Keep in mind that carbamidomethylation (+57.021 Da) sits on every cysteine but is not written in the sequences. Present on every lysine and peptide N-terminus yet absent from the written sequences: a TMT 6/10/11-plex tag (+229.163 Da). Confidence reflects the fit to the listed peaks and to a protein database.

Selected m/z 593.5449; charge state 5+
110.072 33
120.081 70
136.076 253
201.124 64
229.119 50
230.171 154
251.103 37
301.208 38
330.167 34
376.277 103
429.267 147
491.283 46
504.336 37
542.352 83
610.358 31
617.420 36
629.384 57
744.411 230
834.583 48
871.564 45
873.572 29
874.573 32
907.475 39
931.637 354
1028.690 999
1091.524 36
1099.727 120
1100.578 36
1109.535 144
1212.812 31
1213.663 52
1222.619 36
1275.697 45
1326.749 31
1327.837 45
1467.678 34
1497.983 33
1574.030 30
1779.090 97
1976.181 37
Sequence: AQLSDYSDIVTTLDLAPPTKK
Probability correct: 99%
Modifications: only the fixed ones
Formula: C125[13C]12H226N27[15N]3O41
Precursor error: +1.5 ppm
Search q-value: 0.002
Taxon: Homo sapiens
Measured neutral mass: 2962.688 Da
Order not fixed by the main ion series: S7-D8, V10-L13, T19-K20
Fragment ions: 136.076 [Imm-Y], 201.124 [internal-LS], 229.119 [internal-DI], 230.171 [tag ion], 251.103 [internal-YS], 301.208 [b1], 330.167 [internal-TLD], 376.277 [y1], 429.267 [b2], 542.352 [b3], 629.384 [b4], 744.411 [b5], 834.583 [y3], 907.475 [b6], 931.637 [y4], 1028.690 [y5], 1091.524 [b8-H2O], 1099.727 [y6], 1109.535 [b8], 1212.812 [y7], 1222.619 [b9], 1327.837 [y8]

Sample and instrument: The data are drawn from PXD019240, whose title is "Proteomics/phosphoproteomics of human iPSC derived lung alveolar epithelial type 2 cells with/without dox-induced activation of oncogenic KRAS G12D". Organism of origin: Homo sapiens. Protein cleavage by trypsin. Acquisition was done on Q Exactive HF-X. Fragment peaks have been charge-reduced to 1+ wherever their charge could be determined.